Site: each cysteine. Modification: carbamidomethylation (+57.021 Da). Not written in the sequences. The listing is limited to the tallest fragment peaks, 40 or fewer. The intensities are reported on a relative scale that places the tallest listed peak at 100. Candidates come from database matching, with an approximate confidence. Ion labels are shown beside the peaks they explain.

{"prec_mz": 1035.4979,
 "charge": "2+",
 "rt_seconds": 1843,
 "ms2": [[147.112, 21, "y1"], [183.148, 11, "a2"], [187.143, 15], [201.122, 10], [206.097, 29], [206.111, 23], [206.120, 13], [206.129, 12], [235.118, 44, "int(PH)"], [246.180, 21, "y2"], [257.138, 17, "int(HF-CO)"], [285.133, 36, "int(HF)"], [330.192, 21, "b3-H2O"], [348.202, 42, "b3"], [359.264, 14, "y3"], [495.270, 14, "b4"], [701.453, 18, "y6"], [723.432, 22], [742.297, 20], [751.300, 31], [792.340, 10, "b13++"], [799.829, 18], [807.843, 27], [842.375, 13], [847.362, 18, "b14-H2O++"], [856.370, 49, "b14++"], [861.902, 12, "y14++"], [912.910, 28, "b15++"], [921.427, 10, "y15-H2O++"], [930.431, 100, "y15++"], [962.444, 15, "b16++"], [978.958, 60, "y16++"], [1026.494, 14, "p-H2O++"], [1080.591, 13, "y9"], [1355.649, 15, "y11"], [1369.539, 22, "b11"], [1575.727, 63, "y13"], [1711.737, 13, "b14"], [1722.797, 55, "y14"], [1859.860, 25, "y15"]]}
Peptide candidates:
1. IPHFGYCDEIDLTQLVK with a sodium ion in place of a proton (+21.982 Da); the site is not settled - high, 90%
Source protein: Lipoamide acyltransferase component of branched-chain alpha-keto acid dehydrogenase complex, mitochondrial (Dbt, P53395)
Protein's organism: Mus musculus
Neutral mass: 2068.981 Da

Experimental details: Sample species: Mus musculus. Sample conditions: genotype: wild type; treatment: anti-DBT antibody pull-down. Proteolytic enzyme: trypsin. Note that the data were acquired on Q Exactive with HCD fragmentation.